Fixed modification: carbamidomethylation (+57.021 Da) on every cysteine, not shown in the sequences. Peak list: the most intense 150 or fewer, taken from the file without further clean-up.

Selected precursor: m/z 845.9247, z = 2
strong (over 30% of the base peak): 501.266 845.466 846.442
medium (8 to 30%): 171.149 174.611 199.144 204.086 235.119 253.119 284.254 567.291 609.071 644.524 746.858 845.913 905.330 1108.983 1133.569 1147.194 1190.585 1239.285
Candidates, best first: {"VVTEEPHQQAAPQEK": "60%"}
Neutral mass: 1689.835 Da
Fragment matches:
| m/z | ion |
|---|---|
| 171.149 | a2 |
| 199.144 | b2 |
| 235.119 | int. PH |
| 501.266 | y4 |
| 567.291 | y10^2 |
| 746.858 | y13^2 |
| 1133.569 | y10 |
| 1190.585 | b11 |

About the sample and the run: Peptides were generated by digestion with trypsin. Ion dissociation was performed by HCD.